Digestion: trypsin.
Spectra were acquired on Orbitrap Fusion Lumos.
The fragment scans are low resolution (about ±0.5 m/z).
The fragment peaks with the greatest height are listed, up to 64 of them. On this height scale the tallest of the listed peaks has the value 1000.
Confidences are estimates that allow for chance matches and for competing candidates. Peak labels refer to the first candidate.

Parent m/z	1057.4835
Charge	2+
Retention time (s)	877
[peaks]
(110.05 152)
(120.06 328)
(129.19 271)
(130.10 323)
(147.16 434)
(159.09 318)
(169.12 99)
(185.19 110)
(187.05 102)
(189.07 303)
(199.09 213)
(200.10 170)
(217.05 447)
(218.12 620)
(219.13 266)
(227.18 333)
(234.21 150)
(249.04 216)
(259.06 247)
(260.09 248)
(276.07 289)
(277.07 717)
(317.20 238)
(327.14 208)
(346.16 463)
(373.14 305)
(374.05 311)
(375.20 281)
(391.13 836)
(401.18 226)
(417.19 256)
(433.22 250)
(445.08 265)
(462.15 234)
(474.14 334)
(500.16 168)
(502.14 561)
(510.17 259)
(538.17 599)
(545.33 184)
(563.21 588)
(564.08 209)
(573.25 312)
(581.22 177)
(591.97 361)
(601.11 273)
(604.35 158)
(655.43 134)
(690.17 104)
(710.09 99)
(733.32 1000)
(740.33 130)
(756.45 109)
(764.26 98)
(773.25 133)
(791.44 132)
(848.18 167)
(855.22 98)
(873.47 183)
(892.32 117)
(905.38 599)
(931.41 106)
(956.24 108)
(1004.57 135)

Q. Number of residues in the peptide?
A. Residues: 19.

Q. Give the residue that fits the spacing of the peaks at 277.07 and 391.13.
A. Observed difference: 114.06. Matching residue: asparagine (N). Residue mass: 114.04.

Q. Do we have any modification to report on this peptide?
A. Yes, list oxidation on M1.

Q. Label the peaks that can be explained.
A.
147.16,y1
260.09,y2
375.20,y3
563.21,y5
733.32,y7
905.38,y9
1004.57,y10
277.07,b2
391.13,b3
538.17,b4
259.06,b2-H2O
373.14,b3-H2O
374.05,b3-NH3
249.04,a2
510.17,a4
581.22,a5
564.08,y5 isotope

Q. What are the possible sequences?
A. M[+15.9949]ENFAPEFQVGDGIGMDLK 99%

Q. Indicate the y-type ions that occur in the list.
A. y1, y2, y3, y5, y7, y9 and y10.

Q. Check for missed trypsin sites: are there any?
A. No site was missed.

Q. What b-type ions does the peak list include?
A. b2, b3 and b4.

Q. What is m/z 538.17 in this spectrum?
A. At m/z 538.17 the ion is b4, which denotes the first 4 residues (MENF), charge 1+.